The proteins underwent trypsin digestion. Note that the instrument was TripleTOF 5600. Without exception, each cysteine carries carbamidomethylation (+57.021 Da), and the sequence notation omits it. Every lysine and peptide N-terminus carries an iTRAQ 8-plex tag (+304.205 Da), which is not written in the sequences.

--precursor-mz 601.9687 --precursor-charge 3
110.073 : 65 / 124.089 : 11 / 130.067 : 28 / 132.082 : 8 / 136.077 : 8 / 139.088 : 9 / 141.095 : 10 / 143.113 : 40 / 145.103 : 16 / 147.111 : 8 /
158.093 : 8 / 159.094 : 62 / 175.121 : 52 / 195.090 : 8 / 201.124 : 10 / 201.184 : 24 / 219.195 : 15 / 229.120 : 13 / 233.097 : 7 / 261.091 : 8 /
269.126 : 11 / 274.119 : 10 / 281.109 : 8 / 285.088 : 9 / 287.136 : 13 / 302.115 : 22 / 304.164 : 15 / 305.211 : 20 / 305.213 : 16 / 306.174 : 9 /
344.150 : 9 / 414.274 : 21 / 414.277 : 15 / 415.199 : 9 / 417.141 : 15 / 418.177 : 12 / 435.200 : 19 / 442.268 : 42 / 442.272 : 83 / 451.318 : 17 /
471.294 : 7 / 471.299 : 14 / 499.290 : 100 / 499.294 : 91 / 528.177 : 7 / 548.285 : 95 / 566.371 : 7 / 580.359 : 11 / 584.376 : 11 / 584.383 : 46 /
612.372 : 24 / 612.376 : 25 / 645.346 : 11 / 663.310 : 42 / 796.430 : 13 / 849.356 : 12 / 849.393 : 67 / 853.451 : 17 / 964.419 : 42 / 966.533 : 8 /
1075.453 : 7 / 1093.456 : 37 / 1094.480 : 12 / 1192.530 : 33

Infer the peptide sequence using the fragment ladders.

The neutral mass is 1802.884 Da for the 3+ precursor at m/z 601.9687.

Start at 19.018 (water plus a proton) and follow the y series from the C-terminus:
y1 175.121: +156.103 = R
y2 304.164: +129.043 = E
y3 435.200: +131.036 = M
y4 548.285: +113.085 = L/I
y5 663.310: +115.025 = D
y6 849.393: +186.083 = W
y7 964.419: +115.026 = D
y8 1093.456: +129.037 = E
y9 1192.530: +99.074 = V
Subtract the last y ion from the whole peptide (MH+): 611.36 = an unread stretch

The b series goes from the N-terminus, and its starting value is a proton (1.007):
b1 442.272: +441.265 = H with the terminal +304.21
b2 499.294: +57.022 = G
b3 612.376: +113.082 = L/I

Assigned peptide HGIVEDWDLMER, theoretical mass 1802.893 Da. Telling L from I takes more than these masses.

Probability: 99%
Matched peaks: 175.121 -> y1, 304.164 -> y2, 435.200 -> y3, 548.285 -> y4, 663.310 -> y5, 849.393 -> y6, 964.419 -> y7, 1093.456 -> y8, 1192.530 -> y9, 442.272 -> b1, 499.294 -> b2, 612.376 -> b3, 158.093 -> y1-17, 287.136 -> y2-17, 418.177 -> y3-17, 1075.453 -> y8-18, 414.277 -> a1, 471.299 -> a2, 584.383 -> a3, 201.124 -> int(VE-28), 229.120 -> int(VE), 233.097 -> int(ME-28), 261.091 -> int(ME), 274.119 -> int(DW-28), 302.115 -> int(DW), 415.199 -> int(WDL), 417.141 -> int(DWD), 110.073 -> imm H, 159.094 -> imm W, 305.213 -> tag ion